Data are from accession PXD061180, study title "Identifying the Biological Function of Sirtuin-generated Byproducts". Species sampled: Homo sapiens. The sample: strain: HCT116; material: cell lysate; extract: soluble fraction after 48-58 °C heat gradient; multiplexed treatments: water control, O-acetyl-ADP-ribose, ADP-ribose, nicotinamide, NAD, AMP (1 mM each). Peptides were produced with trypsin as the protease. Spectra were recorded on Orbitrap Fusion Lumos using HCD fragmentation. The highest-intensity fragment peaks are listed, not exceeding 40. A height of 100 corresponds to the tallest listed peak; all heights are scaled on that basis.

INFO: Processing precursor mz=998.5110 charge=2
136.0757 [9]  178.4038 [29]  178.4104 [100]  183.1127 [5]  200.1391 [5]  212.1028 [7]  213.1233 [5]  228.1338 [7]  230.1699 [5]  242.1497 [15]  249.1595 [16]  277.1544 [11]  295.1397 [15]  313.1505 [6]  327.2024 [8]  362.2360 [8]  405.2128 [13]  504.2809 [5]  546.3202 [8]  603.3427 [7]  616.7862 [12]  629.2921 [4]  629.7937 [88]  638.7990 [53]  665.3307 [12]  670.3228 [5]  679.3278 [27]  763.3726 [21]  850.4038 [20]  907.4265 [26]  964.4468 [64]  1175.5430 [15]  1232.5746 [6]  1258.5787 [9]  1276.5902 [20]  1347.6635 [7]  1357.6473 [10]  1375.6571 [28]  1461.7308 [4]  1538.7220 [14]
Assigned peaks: imm. Y (136.0757), int(GGP) (212.1028), int(PNT-H2O) (295.1397), int(PNT) (313.1505), y3-H2O (327.2024), b1 (362.2360), int(YLQ) (405.2128), int(VYLQ) (504.2809), b3 (546.3202), b4 (603.3427), b5 (763.3726), b6 (850.4038), b7 (907.4265), b8 (964.4468), b10 (1175.5430), b11-H2O (1258.5787), b11 (1276.5902), a12 (1347.6635), b12-H2O (1357.6473), b12 (1375.6571), b13 (1538.7220)
ID: [+304.2071]-GPSGC[+57.0215]SGGPNTVYLQVV [confident]
Chemical formula: C80[13C]7H139N21[15N]2O28S
Calculated monoisotopic mass: 1995.0056 Da
Error: +0.9 ppm
Explained intensity: 44%
Cleavages seen: 11 of 16
Source protein: Zinc phosphodiesterase ELAC protein 2 (ELAC2, Q9BQ52)
Protein's organism: Homo sapiens
Precursor neutral mass: 1995.007 Da
Cleavage: one end was not made by the enzyme